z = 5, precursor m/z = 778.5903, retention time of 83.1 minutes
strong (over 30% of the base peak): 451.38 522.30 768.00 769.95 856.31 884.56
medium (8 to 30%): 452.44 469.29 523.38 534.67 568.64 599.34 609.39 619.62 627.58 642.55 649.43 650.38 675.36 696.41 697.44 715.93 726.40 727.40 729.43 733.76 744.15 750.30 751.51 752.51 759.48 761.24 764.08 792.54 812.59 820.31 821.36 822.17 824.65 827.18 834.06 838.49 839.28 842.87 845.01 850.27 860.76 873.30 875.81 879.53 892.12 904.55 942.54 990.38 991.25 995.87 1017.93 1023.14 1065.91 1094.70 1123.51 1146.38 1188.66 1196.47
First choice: (tmtpro)-DIENQYETQITQIEH(ox)EVSSSGQEVQSSAK(tmtpro) (confidence 0.35)
Neutral mass: 3887.915 Da
Interpreted peaks: 451.38 -> y1 | 522.30 -> y2 | 609.39 -> y3 | 696.41 -> y4 | 824.65 -> y5 | 904.55 -> b5 | 769.95 -> b10++ | 884.56 -> b12++ | 1196.47 -> b7 or b17++ | 452.44 -> y1 M+1

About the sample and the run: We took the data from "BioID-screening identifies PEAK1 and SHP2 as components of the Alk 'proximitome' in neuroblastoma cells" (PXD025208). This one is from Homo sapiens. Sample conditions: strain: neuroblastoma cell line expressing inducible ALK-BirA*; material: cells; extract: streptavidin pull-down of biotinylated proteins. Digestion was done with trypsin. Tandem mass spectra were obtained on Orbitrap Fusion Lumos by means of CID fragmentation. Fragment tolerance: 0.5 m/z.